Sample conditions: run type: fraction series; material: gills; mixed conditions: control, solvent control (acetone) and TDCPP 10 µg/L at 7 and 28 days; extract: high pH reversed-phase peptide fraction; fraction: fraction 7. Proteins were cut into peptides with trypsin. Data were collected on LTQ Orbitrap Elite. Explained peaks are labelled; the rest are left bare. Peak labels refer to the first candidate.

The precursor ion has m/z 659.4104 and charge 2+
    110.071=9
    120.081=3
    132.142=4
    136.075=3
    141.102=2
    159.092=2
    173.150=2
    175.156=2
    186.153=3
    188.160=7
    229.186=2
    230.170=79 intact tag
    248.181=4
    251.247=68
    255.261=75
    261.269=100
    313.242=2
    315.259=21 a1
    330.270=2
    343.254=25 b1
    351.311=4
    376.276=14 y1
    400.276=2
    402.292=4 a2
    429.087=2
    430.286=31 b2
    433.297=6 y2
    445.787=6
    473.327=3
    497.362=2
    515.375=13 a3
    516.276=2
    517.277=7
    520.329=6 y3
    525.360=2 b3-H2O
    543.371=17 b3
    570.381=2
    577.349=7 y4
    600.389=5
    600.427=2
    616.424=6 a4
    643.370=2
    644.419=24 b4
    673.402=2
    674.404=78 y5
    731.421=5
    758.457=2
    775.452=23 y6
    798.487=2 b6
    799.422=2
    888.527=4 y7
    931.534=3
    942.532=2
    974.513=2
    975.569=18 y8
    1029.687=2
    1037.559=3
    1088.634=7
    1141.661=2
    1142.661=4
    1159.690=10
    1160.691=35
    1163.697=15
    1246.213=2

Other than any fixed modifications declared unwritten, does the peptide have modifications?
Yes, the following: a TMT 6/10/11-plex tag on the N-terminus and a TMT 6/10/11-plex tag on K9.

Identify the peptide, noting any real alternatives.
- [TMT6plex]-LSITPGSGK[TMT6plex] [very high]

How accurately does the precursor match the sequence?
That is an error of -0.5 ppm, since the calculated m/z is 659.4107.